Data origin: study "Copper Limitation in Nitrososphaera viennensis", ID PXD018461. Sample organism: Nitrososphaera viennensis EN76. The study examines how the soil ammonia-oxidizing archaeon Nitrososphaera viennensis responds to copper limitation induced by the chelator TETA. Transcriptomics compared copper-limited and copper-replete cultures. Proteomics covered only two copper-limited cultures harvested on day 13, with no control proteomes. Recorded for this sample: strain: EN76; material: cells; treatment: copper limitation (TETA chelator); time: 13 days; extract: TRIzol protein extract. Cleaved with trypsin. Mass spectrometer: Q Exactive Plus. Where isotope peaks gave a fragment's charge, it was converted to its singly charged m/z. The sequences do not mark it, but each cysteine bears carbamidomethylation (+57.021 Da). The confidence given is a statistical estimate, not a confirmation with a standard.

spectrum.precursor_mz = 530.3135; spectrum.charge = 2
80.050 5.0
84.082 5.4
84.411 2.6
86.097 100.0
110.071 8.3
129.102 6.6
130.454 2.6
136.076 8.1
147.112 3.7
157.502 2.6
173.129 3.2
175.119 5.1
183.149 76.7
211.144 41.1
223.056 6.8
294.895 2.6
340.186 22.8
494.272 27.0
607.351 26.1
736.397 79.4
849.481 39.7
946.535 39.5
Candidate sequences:
1. IPIEIGVYR 0.99
Theoretical neutral mass: 1058.6124 Da
Explained intensity: 90%
Protein's organism: Nitrososphaera viennensis
Neutral mass: 1058.612 Da
Peak annotations: imm. L/I (86.097), imm. Y (136.076), y1 (175.119), a2 (183.149), b2 (211.144), internal PIE (340.186), y4 (494.272), y5 (607.351), y6 (736.397), y7 (849.481), y8 (946.535)